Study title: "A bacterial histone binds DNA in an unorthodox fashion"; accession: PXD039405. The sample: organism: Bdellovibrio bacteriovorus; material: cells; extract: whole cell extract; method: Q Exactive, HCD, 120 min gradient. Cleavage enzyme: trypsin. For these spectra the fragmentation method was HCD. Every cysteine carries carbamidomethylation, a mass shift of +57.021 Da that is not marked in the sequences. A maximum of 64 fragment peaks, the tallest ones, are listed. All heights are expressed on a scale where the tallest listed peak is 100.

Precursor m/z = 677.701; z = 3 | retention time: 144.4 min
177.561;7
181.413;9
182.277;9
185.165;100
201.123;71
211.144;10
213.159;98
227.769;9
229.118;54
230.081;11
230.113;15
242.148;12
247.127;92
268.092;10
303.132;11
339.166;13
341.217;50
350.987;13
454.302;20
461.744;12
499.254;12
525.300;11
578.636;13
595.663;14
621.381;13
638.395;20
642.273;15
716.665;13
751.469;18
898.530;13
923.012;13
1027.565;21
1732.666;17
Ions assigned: y2 247.127 | b2 213.159 | b4 341.217 | b5 454.302 | b9 898.530 | b10 1027.565 | y2-H2O 229.118 | b8-H2O 751.469 | a2 185.165 | int TQ 230.113 | int QL 242.148
Candidates: {"VLAGITTIEELTSNTQLDI": 0.90}
Modifications: none
Backbone bonds with an ion: 6 of 18
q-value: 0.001
Neutral mass: 2030.081 Da